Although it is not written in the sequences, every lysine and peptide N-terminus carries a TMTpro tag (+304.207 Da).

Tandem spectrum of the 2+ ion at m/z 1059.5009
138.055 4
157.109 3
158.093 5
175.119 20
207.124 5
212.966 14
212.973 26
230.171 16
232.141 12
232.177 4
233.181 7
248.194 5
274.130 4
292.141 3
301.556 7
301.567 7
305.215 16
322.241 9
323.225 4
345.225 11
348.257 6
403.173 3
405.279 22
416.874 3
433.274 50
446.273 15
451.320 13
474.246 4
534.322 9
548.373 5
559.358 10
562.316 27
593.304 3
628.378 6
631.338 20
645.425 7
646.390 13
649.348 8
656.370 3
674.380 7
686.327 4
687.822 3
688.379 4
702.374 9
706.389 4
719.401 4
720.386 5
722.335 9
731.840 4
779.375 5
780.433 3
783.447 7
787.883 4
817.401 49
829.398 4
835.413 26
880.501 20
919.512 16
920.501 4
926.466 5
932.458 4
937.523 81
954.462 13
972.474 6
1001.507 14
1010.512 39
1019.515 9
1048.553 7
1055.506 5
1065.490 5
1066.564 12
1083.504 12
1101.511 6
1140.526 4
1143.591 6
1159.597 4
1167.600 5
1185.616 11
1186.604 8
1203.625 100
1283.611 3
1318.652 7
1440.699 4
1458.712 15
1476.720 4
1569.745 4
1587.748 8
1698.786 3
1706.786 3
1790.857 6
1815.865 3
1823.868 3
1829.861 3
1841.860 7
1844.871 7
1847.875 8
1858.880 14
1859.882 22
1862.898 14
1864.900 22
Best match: QES[+79.9663]ADHEGPHSLTLGR [almost certain]
Elemental formula: C79[13C]7H138N25[15N]2O33P
Mass error: +0.4 ppm
Bonds covered: 14 of 15
Organism: Mus musculus
Matched peaks: 157.109 y1-H2O+ | 158.093 y1-NH3+ | 175.119 y1+ | 232.141 y2+ | 292.141 GPH internal | 305.215 intact tag | 345.225 y3+ | 405.279 a1+ | 433.274 b1+ | 446.273 y4+ | 534.322 a2+ | 559.358 y5+ | 562.316 b2+ | 628.378 y6-H2O+ | 631.338 b3-H3PO4+ | 646.390 y6+ | 687.822 b10-H3PO4++ | 702.374 b4-H3PO4+ | 783.447 y7+ | 787.883 b12-H3PO4++ | 817.401 b5-H3PO4+ | 880.501 y8+ | 919.512 y9-H2O+ | 920.501 y9-NH3+ | 937.523 y9+ | 954.462 b6-H3PO4+ | 1010.512 precursor-H3PO4++ | 1048.553 y10-H2O+ | 1066.564 y10+ | 1083.504 b7-H3PO4+ | 1140.526 b8-H3PO4+ | 1185.616 y11-H2O+ | 1186.604 y11-NH3+ | 1203.625 y11+ | 1318.652 y12+ | 1458.712 y14-H3PO4+ | 1587.748 y15-H3PO4+

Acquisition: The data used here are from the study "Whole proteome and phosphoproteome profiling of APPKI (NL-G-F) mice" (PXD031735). Taxon: Mus musculus. Conditions of this sample: material: brain. The peptides result from digestion with trypsin. Which instrument and fragmentation? Q Exactive HF and HCD.